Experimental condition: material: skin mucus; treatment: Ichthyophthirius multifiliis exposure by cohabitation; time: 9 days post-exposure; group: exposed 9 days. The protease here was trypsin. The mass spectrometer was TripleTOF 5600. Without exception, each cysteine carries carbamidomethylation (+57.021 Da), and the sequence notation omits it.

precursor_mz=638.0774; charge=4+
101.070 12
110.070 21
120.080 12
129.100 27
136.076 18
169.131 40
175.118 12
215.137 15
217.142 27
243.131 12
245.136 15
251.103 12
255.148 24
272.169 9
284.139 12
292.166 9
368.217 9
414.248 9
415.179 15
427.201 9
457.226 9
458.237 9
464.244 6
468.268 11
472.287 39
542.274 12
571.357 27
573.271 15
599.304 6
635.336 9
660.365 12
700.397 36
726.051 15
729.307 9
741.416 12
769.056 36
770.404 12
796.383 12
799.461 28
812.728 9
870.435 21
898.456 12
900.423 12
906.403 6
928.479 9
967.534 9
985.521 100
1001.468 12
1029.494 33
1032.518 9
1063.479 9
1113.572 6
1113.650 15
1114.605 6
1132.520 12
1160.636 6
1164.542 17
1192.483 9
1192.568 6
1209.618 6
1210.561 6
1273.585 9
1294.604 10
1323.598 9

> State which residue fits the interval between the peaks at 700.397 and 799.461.
Between the peaks lies a gap of 99.064, matching valine (V), for which the residue mass is 99.068.

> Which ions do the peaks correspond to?
* 175.12 = y(1) +R
* 272.17 = y(2) +P
* 472.29 = y(4) +SL
* 571.36 = y(5) +V
* 700.40 = y(6) +E
* 799.46 = y(7) +V
* 985.52 = y(9) +GE
* 726.05 = y(18)³⁺
* 769.06 = y(19)³⁺ +E
* 812.73 = y(20)³⁺ +M
* 245.14 = b(2) +LM
* 1273.59 = b(10)
* 255.15 = y(2)-NH3
* 967.53 = y(9)-H2O
* 1209.62 = y(20)-H2O²⁺
* 415.18 = int(GEVE)
* 457.23 = int(EVEV)
* 136.08 = immonium Y

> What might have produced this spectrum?
LMEWTRPEVMYKGEVEVSLPR
Chance of being right: 0.99
Close rivals: none close

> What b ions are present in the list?
b2 and b10.